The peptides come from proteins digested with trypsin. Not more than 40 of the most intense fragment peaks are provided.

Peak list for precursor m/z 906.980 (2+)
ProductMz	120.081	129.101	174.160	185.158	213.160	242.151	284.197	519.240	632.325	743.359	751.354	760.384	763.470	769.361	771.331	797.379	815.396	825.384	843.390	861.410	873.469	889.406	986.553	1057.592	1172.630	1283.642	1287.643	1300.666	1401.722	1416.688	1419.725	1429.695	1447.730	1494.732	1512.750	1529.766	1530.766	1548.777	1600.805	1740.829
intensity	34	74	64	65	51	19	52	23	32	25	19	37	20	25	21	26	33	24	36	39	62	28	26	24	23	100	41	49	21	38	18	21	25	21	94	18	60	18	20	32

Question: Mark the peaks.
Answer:
ion	m/z
y_4	519.240
y_5	632.325
y_6	760.384
y_7	873.469
y_8	986.553
y_9	1057.592
y_11	1287.643
y_12	1416.688
y_13	1529.766
y_14	1600.805
b_2	213.160
b_3	284.197
y_1-H2O	129.101
y_6-NH3	743.359
y_13-NH3	1512.750

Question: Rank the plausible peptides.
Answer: LVALEDDAILQLNEEK
Match probability: 99%

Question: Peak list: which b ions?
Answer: b2 and b3.

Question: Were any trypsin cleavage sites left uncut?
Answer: No missed cleavages.

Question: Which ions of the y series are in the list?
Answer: y4, y5, y6, y7, y8, y9, y11, y12, y13 and y14.

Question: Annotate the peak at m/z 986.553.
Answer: mz=986.553; ion=y_8; description=the last 8 residues (ILQLNEEK), charge 1+